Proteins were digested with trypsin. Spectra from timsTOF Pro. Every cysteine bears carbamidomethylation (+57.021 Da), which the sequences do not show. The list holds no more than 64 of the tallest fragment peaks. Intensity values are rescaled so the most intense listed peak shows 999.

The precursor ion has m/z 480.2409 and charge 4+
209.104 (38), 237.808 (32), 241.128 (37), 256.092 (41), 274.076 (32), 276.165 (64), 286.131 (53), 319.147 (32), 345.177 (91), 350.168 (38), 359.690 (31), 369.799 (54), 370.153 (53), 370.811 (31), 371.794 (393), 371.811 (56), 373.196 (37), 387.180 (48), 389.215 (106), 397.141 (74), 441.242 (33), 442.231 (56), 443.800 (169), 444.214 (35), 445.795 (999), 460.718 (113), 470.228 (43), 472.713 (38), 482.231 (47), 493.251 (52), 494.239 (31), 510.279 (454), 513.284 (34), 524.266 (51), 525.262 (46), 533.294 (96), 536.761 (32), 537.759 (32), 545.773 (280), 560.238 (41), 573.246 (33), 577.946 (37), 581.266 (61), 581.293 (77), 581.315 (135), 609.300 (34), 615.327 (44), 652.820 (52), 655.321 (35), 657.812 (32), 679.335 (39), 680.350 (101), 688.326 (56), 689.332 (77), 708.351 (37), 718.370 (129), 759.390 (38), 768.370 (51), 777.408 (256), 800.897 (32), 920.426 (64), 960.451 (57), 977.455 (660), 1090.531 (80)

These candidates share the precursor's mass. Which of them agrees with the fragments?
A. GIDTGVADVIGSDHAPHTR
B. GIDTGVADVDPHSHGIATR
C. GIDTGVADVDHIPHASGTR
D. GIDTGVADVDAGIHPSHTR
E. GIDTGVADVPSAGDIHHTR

Candidate A: GIDTGVADVIGSDHAPHTR.

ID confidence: secure, 99%
Peak assignments:
- y2, 276.165
- y4, 510.279
- y5, 581.315
- y6, 718.370
- y6 2+, 359.690
- y8, 920.426
- y8 2+, 460.718
- y9, 977.455
- y10, 1090.531
- y10 2+, 545.773
- y12 2+, 652.820
- y13 2+, 688.326
- b5, 444.214
- y4-NH3, 493.251
- y10-H2O 2+, 536.761
- y13-H2O 2+, 679.335
- b6-H2O, 525.262